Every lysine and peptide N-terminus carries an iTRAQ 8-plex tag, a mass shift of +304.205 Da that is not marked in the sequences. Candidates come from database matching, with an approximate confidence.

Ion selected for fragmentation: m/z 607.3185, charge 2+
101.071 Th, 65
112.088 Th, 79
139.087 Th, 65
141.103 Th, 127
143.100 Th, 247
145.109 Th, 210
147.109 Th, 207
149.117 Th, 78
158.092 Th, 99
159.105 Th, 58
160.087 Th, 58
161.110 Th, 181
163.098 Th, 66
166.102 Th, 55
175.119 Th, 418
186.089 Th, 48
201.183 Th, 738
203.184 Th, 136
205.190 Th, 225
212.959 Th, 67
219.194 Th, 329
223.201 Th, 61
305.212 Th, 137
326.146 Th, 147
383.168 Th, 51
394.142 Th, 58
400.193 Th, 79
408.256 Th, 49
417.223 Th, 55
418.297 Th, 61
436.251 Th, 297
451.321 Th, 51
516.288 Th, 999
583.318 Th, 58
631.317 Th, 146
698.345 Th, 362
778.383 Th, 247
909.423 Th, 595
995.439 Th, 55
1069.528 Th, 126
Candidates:
1) MFDVGGQR (prob. 0.99)
Mods: only the fixed ones; Molecular formula: C45[13C]7H84N15[15N]O15S; Calculated mass: 1212.6228 Da; Precursor mass error: -0.3 ppm; Bond coverage: 5 of 7; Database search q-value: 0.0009
Peak labels: [(516.288, "y5"), (175.119, "y1"), (698.345, "b3"), (436.251, "b1"), (778.383, "y7"), (631.317, "y6"), (305.212, "tag ion"), (158.092, "y1-NH3"), (400.193, "y4-NH3"), (112.088, "imm(R-NH3)"), (101.071, "imm(Q)"), (583.318, "b2"), (417.223, "y4"), (408.256, "a1")]

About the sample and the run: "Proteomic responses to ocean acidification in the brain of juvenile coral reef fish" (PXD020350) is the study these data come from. Origin (species): Acanthochromis polyacanthus. The proteins were cleaved with trypsin. The mass spectrometer was Q Exactive HF.